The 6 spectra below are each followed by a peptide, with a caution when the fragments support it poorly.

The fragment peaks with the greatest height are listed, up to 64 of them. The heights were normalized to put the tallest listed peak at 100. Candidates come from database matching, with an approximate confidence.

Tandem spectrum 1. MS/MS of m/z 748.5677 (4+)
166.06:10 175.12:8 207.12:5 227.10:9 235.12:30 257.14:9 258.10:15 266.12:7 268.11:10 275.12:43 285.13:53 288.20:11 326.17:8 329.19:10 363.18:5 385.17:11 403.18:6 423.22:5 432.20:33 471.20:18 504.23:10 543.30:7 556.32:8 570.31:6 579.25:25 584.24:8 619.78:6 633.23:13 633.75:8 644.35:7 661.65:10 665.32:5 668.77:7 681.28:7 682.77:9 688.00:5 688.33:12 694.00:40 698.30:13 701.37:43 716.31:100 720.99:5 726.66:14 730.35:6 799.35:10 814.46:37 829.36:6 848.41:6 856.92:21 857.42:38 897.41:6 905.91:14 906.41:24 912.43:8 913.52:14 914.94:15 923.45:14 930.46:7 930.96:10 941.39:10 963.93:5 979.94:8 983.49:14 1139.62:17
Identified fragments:
  175.12 y(1)
  207.12 PH-CO internal
  227.10 PE internal
  235.12 PH internal
  266.12 HQ internal
  275.12 b(2)
  288.20 y(2)
  326.17 PEV internal
  363.18 PHQ internal
  385.17 b(3)-H2O
  403.18 b(3)
  504.23 b(4)
  543.30 y(4)-H3PO4
  570.31 y(10)-H3PO4^2
  644.35 y(5)-H3PO4
  681.28 y(16)^3
  698.30 b(6)-H2O
  701.37 y(6)-H3PO4
  716.31 b(6)
  799.35 y(6)
  814.46 y(7)-H3PO4
  912.43 y(7)
  913.52 y(8)-H3PO4
  1139.62 y(10)-H3PO4
Top hit: HHQTPDPHQEENHS[Phospho]PEVIGTWS[Phospho]LR - highly likely; else HHQTPDPHQEENHS[Phospho]PEVIGT[Phospho]WSLR - less likely
Formula: C122H181N39O46P2
Error: -2.7 ppm
Species: Homo sapiens
Stretches of unproven order: P5-D6, P7-H8, Q9-V17, G19-S22

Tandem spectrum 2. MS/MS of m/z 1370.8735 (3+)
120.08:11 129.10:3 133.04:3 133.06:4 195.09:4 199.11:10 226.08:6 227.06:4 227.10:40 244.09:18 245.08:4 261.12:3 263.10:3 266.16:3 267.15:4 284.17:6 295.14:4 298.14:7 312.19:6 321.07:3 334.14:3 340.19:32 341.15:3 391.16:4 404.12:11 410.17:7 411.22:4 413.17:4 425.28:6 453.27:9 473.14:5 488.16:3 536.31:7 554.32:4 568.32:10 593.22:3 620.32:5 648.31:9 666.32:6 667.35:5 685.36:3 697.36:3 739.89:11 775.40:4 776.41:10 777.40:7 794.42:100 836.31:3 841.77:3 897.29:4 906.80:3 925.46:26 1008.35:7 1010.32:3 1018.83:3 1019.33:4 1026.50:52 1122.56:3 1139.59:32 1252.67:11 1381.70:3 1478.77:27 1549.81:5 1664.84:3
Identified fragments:
  120.08 imm F
  129.10 y(1)-H2O
  133.04 imm C(cam)
  195.09 GH internal
  199.11 PE-CO internal
  226.08 b(2)-H2O
  227.06 b(2)-NH3
  227.10 PE internal
  244.09 b(2)
  245.08 DE internal
  263.10 FD internal
  266.16 y(2)-H2O
  267.15 y(2)-NH3
  284.17 y(2)
  295.14 FF internal
  298.14 APE internal
  321.07 C[Carbamidomethyl]C[Carbamidomethyl] internal
  334.14 FDA internal
  340.19 PEI internal
  341.15 PEN internal
  391.16 NEF internal
  404.12 b(3)
  410.17 FFD internal
  411.22 APEI internal
  413.17 DAPE internal
  453.27 PEII internal
  488.16 DENE internal
  554.32 PEIIT internal
  568.32 y(5)
  648.31 PENLGH internal
  685.36 PEIITM internal
  697.36 y(6)
  739.89 y(13)^2
  775.40 y(14)^2
  776.41 y(7)-H2O
  777.40 y(7)-H2O 13C
  794.42 y(7)
  836.31 b(7)
  841.77 b(15)-H3PO4^2
  925.46 y(8)
  1008.35 b(9)
  1026.50 y(9)
  1122.56 y(10)-NH3
  1139.59 y(10)
  1252.67 y(11)
  1381.70 y(12)
  1478.77 y(13)
  1549.81 y(14)
  1664.84 y(15)
Top hit: DQC[Carbamidomethyl]C[Carbamidomethyl]SGKGDMS[Phospho]DEDDENEFFDAPEIITMPENLGHK - highly likely
Formula: C165H249N44O69PS4
Error: +0.9 ppm
Species: Homo sapiens
Stretches of unproven order: D1-Q2, C4-K7, G8-D9, M10-F20, N31-G33, H34-K35

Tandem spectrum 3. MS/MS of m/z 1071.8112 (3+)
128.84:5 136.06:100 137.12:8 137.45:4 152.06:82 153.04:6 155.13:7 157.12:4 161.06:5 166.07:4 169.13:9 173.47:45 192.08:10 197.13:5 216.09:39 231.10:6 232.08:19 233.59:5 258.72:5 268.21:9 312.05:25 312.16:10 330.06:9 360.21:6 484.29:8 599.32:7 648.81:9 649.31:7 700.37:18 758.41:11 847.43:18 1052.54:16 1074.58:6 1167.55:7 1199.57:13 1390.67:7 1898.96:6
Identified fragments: no assignments
Top hit: none found

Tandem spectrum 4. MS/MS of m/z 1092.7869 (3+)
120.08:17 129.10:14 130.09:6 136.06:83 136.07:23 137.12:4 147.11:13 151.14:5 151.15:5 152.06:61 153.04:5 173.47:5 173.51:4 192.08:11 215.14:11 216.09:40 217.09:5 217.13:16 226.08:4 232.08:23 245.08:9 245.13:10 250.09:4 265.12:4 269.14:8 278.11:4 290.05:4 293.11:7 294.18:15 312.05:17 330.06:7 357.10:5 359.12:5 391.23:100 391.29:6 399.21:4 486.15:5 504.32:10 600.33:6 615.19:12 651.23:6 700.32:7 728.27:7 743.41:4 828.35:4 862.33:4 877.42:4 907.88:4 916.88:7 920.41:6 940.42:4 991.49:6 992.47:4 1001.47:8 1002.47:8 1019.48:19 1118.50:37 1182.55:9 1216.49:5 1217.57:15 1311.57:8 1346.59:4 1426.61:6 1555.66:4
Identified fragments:
  120.08 imm F
  129.10 y(1)-H2O
  130.09 y(1)-NH3
  136.07 imm Y
  147.11 y(1)
  215.14 a(2)
  217.13 PF-CO internal
  245.08 DE internal
  245.13 PF internal
  265.12 YE-CO internal
  278.11 NY internal
  293.11 YE internal
  294.18 y(2)
  359.12 DEN internal
  391.23 y(3)
  504.32 y(4)
  700.32 b(6)
  877.42 y(7)
  907.88 b(15)-H2O^2
  916.88 b(15)^2
  920.41 b(8)
  991.49 a(9)
  992.47 y(8)
  1001.47 b(9)-H2O
  1002.47 b(9)-H2O 13C
  1019.48 b(9)
  1118.50 y(10)-H3PO4
  1182.55 b(10)
  1216.49 y(10)
  1217.57 y(11)-H3PO4
  1311.57 b(11)
  1346.59 y(12)-H3PO4
  1426.61 b(12)
  1555.66 b(13)
Top hit: ELDEGRYGVYEDENYEVGS[Phospho]DDEEIPFK - almost certain
Formula: C139H199N32O58P
Error: +1.4 ppm
Species: Homo sapiens
Stretches of unproven order: E1-R6, Y7-G8, N14-Y15, E16-V17, G18-S19, D21-E23

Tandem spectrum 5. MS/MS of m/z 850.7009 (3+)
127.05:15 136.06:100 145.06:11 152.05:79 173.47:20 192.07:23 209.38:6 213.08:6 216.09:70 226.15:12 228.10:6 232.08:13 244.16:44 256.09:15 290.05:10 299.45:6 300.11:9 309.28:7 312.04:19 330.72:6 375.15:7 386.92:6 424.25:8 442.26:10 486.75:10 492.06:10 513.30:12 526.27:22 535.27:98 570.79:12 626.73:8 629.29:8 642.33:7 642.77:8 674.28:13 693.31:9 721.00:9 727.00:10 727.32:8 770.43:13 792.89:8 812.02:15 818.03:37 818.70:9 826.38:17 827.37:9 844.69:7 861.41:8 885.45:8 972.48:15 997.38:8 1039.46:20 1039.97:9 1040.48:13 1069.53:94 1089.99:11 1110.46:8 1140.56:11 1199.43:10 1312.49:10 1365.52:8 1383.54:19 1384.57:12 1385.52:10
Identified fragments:
  127.05 b(2)-H2O
  145.06 b(2)
  226.15 y(2)-H2O
  244.16 y(2)
  256.09 b(3)-H2O
  300.11 PSD internal
  375.15 b(4)
  424.25 y(4)-H2O
  442.26 y(4)
  486.75 y(9)^2
  513.30 y(5)
  526.27 y(10)-H2O^2
  535.27 y(10)^2
  570.79 y(11)^2
  642.33 y(6)
  770.43 y(7)
  792.89 y(15)^2
  818.03 precursor-H3PO4^3
  844.69 precursor-H2O^3
  861.41 y(16)^2
  885.45 y(8)
  972.48 y(9)
  997.38 b(10)-H3PO4
  1039.46 y(20)-H3PO4^2
  1039.97 y(20)-H3PO4^2 13C
  1040.48 y(20)-H3PO4^2 13C2
  1069.53 y(10)
  1089.99 y(21)-H3PO4^2
  1140.56 y(11)
  1199.43 b(12)-H3PO4
  1312.49 b(13)-H3PO4
  1383.54 b(14)-H3PO4
  1384.57 b(14)-H3PO4 13C
Top hit: GSETGS[Phospho]ETHESDLAPSDKEAPTPK - more likely than not; else GSETGSET[Phospho]HESDLAPSDKEAPTPK - less likely
Species: Homo sapiens

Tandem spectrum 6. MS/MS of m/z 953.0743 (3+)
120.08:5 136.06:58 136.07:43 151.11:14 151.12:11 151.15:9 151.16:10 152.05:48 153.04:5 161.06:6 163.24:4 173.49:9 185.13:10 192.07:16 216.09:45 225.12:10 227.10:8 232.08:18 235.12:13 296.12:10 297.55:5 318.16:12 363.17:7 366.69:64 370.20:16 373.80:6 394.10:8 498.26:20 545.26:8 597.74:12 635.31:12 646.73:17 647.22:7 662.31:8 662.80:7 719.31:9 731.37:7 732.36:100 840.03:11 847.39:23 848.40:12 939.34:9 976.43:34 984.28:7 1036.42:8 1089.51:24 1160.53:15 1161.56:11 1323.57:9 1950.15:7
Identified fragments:
  136.07 imm Y
  185.13 y(1)
  225.12 b(2)-H2O
  227.10 PE internal
  235.12 PH internal
  318.16 y(5)^2
  363.17 PHQ internal
  366.69 y(6)^2
  370.20 y(3)
  394.10 PES[Phospho] internal
  498.26 y(4)
  545.26 y(9)^2
  635.31 y(5)
  662.31 y(11)^2
  662.80 y(11)^2 13C
  732.36 y(6)
  847.39 y(7)
  848.40 y(7) 13C
  939.34 b(8)-H3PO4
  976.43 y(8)
  1036.42 b(9)-H3PO4
  1089.51 y(9)
  1160.53 y(10)
  1323.57 y(11)
Top hit: [Acetyl]-SLPES[Phospho]PHS[Phospho]PATLDYALEDPHQGQR[Label:13C(6)15N(4)] - about even; else [Acetyl]-S[Phospho]LPES[Phospho]PHSPATLDYALEDPHQGQR[Label:13C(6)15N(4)] - less likely; else [Acetyl]-S[Phospho]LPESPHS[Phospho]PATLDYALEDPHQGQR[Label:13C(6)15N(4)] - less likely
Species: Homo sapiens

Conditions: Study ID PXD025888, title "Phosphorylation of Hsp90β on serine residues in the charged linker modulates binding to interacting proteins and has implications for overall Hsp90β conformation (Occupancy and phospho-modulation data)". Sample from Homo sapiens. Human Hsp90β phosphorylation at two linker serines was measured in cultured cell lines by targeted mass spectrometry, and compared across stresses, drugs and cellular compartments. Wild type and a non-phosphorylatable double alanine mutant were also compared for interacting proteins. Acquired on Orbitrap Fusion.